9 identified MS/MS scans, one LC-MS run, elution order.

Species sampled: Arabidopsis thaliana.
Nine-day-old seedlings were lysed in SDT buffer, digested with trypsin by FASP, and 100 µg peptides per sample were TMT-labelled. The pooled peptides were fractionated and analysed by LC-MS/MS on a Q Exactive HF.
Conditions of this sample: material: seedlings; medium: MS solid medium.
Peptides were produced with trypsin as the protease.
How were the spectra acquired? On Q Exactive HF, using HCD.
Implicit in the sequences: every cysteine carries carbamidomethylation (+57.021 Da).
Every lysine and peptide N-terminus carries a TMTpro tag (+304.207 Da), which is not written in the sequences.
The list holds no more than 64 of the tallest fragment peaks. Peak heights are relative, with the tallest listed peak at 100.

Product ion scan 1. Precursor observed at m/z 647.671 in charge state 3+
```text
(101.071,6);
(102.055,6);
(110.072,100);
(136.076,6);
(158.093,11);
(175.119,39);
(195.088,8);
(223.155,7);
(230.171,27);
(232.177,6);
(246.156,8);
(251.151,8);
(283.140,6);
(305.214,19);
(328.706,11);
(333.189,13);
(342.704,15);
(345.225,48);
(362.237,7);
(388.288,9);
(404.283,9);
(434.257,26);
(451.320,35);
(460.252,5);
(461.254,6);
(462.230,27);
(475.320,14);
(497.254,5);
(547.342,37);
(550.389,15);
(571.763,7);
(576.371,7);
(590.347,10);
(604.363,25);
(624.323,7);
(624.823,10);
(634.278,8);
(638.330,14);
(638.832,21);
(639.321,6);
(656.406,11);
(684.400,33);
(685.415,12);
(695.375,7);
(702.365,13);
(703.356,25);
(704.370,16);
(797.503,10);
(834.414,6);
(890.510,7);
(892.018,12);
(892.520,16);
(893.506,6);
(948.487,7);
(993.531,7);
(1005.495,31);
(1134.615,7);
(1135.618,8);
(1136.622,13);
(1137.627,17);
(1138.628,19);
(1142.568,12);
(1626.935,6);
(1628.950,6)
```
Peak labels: 175.12 (y1), 333.19 (y3), 462.23 (y4), 634.28 (y6), 571.76 (y11++), 434.26 (b1), 547.34 (b2), 684.40 (b3), 342.70 (b3++), 158.09 (y1-NH3), 656.41 (a3), 102.06 (Imm-E), 110.07 (Imm-H), 305.21 (intact tag)
Assignment: ELHLHGNSIGDEGTR selected as M+2 99%

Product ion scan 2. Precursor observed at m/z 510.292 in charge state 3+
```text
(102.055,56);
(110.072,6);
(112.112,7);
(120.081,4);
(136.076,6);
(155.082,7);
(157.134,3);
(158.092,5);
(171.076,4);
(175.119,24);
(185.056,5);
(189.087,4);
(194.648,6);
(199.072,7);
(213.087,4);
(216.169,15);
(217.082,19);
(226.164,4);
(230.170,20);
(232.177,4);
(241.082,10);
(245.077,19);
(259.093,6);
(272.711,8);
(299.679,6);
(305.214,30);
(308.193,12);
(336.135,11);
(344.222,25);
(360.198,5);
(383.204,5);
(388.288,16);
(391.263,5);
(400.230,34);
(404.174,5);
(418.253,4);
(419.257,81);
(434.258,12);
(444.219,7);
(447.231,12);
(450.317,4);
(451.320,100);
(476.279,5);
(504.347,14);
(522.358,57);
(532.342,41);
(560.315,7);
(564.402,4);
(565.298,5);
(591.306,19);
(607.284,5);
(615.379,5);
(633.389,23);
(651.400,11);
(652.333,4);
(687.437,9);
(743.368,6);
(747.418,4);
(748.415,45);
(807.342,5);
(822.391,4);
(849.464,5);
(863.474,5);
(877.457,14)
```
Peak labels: 451.32 (y1), 226.16 (y1++), 522.36 (y2), 651.40 (y3), 419.26 (b1), 532.34 (b2), 633.39 (b3), 748.42 (b4), 877.46 (b5), 615.38 (b3-H2O), 391.26 (a1), 504.35 (a2), 849.46 (a5), 189.09 (internal TD-CO), 199.07 (internal TD-H2O), 217.08 (internal TD), 241.08 (internal EE-H2O), 245.08 (internal DE), 259.09 (internal EE), 102.06 (Imm-E), 305.21 (intact tag)
Assignment: NLTDEEAK selected as M+1 99%

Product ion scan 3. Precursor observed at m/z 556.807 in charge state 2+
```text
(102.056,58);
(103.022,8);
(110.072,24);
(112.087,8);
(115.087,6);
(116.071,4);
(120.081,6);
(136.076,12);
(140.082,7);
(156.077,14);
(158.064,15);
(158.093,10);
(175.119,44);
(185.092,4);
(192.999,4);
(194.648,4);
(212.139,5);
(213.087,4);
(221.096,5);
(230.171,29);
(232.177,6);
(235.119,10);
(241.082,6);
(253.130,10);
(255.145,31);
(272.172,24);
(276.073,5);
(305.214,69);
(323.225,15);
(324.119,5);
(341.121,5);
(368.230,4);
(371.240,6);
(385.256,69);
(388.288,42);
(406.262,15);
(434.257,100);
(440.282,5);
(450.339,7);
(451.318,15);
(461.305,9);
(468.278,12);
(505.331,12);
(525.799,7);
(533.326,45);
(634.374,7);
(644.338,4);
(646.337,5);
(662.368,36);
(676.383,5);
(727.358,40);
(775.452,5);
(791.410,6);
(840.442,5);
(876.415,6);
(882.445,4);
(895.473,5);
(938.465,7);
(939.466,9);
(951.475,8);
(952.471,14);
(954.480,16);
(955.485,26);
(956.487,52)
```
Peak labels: 175.12 (y1), 272.17 (y2), 385.26 (y3), 644.34 (y6), 468.28 (b1), 727.36 (b4), 840.44 (b5), 158.09 (y1-NH3), 255.15 (y2-NH3), 368.23 (y3-NH3), 440.28 (a1), 112.09 (Imm-R-NH3), 136.08 (Imm-Y), 305.21 (intact tag)
Assignment: YGSDLPR selected as M+1 95%

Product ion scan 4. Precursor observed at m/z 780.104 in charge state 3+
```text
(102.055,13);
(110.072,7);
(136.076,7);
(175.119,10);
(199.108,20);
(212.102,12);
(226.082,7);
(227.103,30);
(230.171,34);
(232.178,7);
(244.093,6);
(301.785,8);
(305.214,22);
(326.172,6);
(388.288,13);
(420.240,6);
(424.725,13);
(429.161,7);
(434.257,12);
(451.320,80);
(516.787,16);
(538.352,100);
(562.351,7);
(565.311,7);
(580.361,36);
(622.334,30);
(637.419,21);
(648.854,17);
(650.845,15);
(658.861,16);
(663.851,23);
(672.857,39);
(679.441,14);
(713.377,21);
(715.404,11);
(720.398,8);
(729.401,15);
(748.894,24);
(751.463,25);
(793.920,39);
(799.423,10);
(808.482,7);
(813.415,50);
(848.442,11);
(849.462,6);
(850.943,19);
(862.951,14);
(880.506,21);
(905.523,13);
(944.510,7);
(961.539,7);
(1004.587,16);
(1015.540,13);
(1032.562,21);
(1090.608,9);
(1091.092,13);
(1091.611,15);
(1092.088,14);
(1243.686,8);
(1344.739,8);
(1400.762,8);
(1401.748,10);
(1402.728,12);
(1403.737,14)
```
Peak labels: 451.32 (y1), 538.35 (y2), 637.42 (y3), 751.46 (y4), 880.51 (y5), 434.26 (b1), 848.44 (b4), 424.73 (b4++), 1032.56 (b6), 516.79 (b6++), 565.31 (b7++), 622.33 (b8++), 672.86 (b9++), 729.40 (b10++), 793.92 (b11++), 850.94 (b12++), 1015.54 (b6-NH3), 663.85 (b9-H2O++), 720.40 (b10-H2O++), 212.10 (internal PN), 226.08 (internal EN-H2O), 244.09 (internal EN), 102.06 (Imm-E), 305.21 (intact tag)
Assignment: EREEIAPNTLENVSK selected as M+1 99%

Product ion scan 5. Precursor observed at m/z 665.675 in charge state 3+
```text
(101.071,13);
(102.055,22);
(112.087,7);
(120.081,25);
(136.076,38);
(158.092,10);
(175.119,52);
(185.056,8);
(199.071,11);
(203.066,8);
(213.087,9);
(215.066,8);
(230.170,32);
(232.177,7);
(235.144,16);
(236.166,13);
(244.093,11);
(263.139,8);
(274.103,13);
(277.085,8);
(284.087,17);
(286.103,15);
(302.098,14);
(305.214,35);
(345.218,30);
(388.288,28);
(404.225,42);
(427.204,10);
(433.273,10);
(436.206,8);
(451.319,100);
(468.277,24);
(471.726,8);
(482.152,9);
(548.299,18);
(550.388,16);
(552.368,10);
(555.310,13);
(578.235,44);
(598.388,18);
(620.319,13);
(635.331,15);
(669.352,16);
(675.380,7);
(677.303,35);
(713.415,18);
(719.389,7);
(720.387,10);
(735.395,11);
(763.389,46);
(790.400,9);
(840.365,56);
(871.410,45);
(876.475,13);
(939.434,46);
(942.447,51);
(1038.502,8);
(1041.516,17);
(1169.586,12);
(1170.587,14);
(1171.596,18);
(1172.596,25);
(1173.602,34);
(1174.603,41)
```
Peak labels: 451.32 (y1), 598.39 (y2), 713.42 (y3), 433.27 (b1), 548.30 (b2), 635.33 (b3), 763.39 (b4), 876.48 (b5), 735.40 (a4), 101.07 (Imm-Q), 102.06 (Imm-E), 120.08 (Imm-F), 305.21 (intact tag)
Assignment: QDSQIM[Oxidation]EEDFK selected as M+1 99%

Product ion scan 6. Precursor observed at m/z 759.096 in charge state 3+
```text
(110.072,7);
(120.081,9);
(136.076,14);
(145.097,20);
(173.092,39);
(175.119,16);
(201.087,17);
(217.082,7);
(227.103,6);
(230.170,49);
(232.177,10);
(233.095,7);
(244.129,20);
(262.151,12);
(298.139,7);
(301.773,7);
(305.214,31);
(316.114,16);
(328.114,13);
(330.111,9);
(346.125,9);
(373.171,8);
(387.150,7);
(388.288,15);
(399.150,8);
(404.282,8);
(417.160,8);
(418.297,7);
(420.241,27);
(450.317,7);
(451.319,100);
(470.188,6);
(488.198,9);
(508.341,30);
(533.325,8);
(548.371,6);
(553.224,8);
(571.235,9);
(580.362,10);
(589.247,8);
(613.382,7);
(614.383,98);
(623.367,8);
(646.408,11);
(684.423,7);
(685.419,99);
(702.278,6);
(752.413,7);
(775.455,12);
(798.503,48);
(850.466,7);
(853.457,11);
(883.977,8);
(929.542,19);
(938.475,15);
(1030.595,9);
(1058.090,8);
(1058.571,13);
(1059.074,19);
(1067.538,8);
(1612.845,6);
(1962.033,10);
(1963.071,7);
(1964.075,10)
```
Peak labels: 451.32 (y1), 508.34 (y2), 623.37 (y3), 752.41 (y4), 938.48 (y6), 420.24 (b1), 533.33 (b2), 646.41 (b3), 775.46 (b4), 316.11 (internal EGE), 305.21 (intact tag)
Assignment: DLLEKEGEEDGK selected as M+1 99%

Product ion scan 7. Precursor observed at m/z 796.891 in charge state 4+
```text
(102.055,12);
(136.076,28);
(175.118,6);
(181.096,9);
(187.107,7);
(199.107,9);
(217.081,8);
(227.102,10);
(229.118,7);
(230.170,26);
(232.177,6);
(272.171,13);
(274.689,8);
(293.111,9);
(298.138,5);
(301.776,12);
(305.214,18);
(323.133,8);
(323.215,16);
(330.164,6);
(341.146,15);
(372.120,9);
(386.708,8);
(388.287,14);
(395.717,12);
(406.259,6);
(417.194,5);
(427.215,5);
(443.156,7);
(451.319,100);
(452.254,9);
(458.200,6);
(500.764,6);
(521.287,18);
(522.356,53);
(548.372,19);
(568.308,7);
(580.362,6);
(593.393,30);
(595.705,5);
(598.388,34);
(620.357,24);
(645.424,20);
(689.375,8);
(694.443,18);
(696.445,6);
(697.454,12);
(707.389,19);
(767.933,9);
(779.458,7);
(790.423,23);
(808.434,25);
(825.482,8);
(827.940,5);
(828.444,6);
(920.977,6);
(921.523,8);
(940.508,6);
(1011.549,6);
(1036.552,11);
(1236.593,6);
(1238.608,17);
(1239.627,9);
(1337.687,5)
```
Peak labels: 451.32 (y1), 522.36 (y2), 593.39 (y3), 694.44 (y4), 825.48 (y5), 940.51 (y6), 1011.55 (y7), 406.26 (b1), 521.29 (b2), 620.36 (b3), 707.39 (b4), 808.43 (b5), 921.52 (b6), 1036.55 (b7), 1238.61 (b9), 1337.69 (b10), 689.38 (b4-H2O), 790.42 (b5-H2O), 187.11 (internal VS), 217.08 (internal SE), 229.12 (internal LD), 330.16 (internal TLD), 102.06 (Imm-E), 305.21 (intact tag)
Assignment: TDVSTLDSDVSSSSN[Deamidated]GVSEADMTAAK selected as M+1 85%

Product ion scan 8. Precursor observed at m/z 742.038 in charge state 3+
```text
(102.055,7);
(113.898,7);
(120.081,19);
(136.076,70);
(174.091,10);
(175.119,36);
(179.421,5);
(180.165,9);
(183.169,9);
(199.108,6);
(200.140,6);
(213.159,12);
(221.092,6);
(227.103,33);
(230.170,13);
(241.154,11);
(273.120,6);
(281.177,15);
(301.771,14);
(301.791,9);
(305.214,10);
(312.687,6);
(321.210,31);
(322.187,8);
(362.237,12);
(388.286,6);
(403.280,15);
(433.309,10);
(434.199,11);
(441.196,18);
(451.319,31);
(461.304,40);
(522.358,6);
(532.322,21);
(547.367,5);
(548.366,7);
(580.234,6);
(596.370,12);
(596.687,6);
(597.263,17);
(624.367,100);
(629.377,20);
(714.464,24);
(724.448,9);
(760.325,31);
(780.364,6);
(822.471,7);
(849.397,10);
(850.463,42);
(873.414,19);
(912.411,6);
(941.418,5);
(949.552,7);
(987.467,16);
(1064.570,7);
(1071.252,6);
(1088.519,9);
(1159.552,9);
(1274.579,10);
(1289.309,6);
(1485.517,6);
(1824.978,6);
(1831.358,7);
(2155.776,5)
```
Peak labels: 175.12 (y1), 434.20 (y4), 597.26 (y5), 760.33 (y6), 873.41 (y7), 987.47 (y8), 1088.52 (y9), 1159.55 (y10), 1274.58 (y11), 362.24 (b1), 461.30 (b2), 624.37 (b3), 850.46 (b5), 1064.57 (b7), 273.12 (y2-NH3), 580.23 (y5-NH3), 433.31 (a2), 596.37 (a3), 822.47 (a5), 199.11 (internal PE-CO), 221.09 (internal YG), 227.10 (internal PE), 441.20 (internal PEVD), 102.06 (Imm-E), 136.08 (Imm-Y), 305.21 (intact tag)
Assignment: GVYPEVDATNLYYGSDR selected as M+1 99%

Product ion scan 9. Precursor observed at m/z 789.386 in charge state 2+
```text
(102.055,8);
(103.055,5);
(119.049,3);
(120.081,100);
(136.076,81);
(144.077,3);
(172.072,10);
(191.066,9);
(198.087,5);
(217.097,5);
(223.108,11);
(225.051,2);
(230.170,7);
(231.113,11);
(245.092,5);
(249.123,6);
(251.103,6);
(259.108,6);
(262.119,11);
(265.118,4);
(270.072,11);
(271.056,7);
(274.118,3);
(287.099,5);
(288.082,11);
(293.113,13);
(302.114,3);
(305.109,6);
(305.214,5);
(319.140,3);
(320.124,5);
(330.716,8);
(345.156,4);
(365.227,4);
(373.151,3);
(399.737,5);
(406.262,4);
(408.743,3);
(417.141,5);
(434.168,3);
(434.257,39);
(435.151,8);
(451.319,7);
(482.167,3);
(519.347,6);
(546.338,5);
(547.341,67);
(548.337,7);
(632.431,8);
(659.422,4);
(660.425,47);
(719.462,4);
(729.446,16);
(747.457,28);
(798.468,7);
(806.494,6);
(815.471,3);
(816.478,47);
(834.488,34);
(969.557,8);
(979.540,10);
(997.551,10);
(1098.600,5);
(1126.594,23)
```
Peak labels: 191.07 (y2), 305.11 (y3), 434.26 (b1), 547.34 (b2), 660.43 (b3), 747.46 (b4), 834.49 (b5), 997.55 (b6), 1126.59 (b7), 287.10 (y3-H2O), 288.08 (y3-NH3), 434.17 (y4-H2O), 435.15 (y4-NH3), 729.45 (b4-H2O), 816.48 (b5-H2O), 979.54 (b6-H2O), 406.26 (a1), 519.35 (a2), 632.43 (a3), 719.46 (a4), 806.49 (a5), 969.56 (a6), 1098.60 (a7), 144.08 (internal NG-CO), 172.07 (internal NG), 223.11 (internal SY-CO), 251.10 (internal SY), 262.12 (internal FN), 265.12 (internal YE-CO), 293.11 (internal YE), 319.14 (internal FNG), 102.06 (Imm-E), 120.08 (Imm-F), 136.08 (Imm-Y), 305.21 (intact tag)
Assignment: ELLSSYEFNGD 99%